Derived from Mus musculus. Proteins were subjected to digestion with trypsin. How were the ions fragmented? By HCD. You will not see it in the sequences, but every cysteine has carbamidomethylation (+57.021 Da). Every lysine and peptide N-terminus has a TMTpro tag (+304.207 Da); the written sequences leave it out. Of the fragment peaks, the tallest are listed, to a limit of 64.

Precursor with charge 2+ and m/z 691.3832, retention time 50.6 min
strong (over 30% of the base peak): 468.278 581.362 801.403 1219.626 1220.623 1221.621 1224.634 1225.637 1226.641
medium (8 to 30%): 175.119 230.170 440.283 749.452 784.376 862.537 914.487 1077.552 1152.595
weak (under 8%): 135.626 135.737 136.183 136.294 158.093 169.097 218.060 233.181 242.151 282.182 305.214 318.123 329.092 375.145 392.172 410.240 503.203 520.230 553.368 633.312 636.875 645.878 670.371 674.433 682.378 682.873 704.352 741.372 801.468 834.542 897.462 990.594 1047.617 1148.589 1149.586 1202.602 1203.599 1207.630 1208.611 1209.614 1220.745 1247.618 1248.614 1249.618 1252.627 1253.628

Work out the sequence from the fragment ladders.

The precursor ion at m/z 691.3832 carries charge 2+, so its neutral mass is 1380.752 Da.

The y series goes from the C-terminus, and its starting value is water plus a proton (19.018):
y1 175.119: +156.101 = R
y3 392.172: +217.053 = possibly C(+57.02) + G (order not shown)
y4 520.230: +128.058 = Q
y5 633.312: +113.082 = L/I
y6 704.352: +71.040 = A
y7 801.403: +97.051 = P
y8 914.487: +113.084 = L/I
From the end of the y ladder to the whole peptide (MH+): 467.27 = Y with the terminal +304.21

b ladder from the N-terminus, baseline proton = 1.007:
b1 468.278: +467.271 = Y with the terminal +304.21
b2 581.362: +113.084 = L/I
b4 749.452: +168.090 = possibly A + P (order not shown)
b5 862.537: +113.085 = L/I
b6 990.594: +128.057 = Q
b7 1047.617: +57.023 = G
Spacing between the final b ion and MH+ minus water: 316.13 = possibly C(+57.02) + R (order not shown)

Between the cleavages of b 1047.617 and y 175.119, by the precursor mass: 160.03 = C(+57.02)

Match: YLPALQGCR, calculated mass 1380.751 Da. The ladders do not distinguish L from I.

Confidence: 99%
Labelled peaks: y1 at 175.119 | y3 at 392.172 | y4 at 520.230 | y5 at 633.312 | y6 at 704.352 | y7 at 801.403 | y8 at 914.487 | b1 at 468.278 | b2 at 581.362 | b4 at 749.452 | b5 at 862.537 | b6 at 990.594 | b7 at 1047.617 | y1-NH3 at 158.093 | y2-NH3 at 318.123 | y3-NH3 at 375.145 | y4-NH3 at 503.203 | y7-NH3 at 784.376 | y8-NH3 at 897.462 | a1 at 440.283 | a2 at 553.368 | a5 at 834.542 | p-H2O²⁺ at 682.378 | p-NH3²⁺ at 682.873 | internal-LPA at 282.182 | internal-PALQ at 410.240 | whole tag at 305.214